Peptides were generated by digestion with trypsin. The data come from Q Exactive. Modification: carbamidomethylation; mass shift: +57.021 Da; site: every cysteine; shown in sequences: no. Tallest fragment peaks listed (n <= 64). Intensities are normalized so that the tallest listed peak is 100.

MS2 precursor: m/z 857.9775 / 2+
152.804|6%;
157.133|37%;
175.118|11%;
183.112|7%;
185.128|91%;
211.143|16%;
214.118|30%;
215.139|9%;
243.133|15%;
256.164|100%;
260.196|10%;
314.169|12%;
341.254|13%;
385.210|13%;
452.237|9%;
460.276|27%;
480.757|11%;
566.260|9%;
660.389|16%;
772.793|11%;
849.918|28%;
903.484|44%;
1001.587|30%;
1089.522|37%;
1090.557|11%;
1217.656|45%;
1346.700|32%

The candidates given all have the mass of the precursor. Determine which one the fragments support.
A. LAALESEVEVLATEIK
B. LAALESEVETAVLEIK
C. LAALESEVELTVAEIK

It is C, LAALESEVELTVAEIK. The b and y ion matches total 6 for A, 6 for B and 8 for C.

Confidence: 99%
Fragment ions: 260.196 y2, 460.276 y4, 660.389 y6, 1001.587 y9, 1217.656 y11, 1346.700 y12, 185.128 b2, 256.164 b3, 157.133 a2, 215.139 LT internal, 243.133 LE internal, 314.169 ALE internal, 385.210 AALE internal